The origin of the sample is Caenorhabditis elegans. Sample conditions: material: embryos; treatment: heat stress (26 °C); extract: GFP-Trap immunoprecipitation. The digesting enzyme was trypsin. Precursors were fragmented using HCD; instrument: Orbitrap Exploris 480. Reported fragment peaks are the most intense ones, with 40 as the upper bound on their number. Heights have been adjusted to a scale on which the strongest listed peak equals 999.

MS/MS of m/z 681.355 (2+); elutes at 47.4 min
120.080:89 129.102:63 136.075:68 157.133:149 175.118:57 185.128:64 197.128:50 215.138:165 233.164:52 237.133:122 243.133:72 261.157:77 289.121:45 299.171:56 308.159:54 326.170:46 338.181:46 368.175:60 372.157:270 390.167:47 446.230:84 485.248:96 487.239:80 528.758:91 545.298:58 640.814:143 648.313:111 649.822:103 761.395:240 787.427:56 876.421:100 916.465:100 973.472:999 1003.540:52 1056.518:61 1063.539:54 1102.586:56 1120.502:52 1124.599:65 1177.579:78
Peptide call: AINFEEIVGGANK
Reliability: 0.99
Modified residues: none
Monoisotopic mass: 1360.6987 Da
Bond coverage: 6 of 12
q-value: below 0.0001
Protein match: Signal recognition particle 54 kDa protein (CELE_F21D5.7, G5EE80)
Location: 59-71
Taxon: Caenorhabditis elegans
Observed mass: 1360.695 Da
Peaks accounted for: 120.080 is F immonium | 129.102 is y1-H2O | 157.133 is a2 | 185.128 is b2 | 261.157 is y2 | 299.171 is b3 | 446.230 is y5 | 545.298 is y6 | 787.427 is y8 | 916.465 is b8 | 1063.539 is y10 | 1177.579 is y11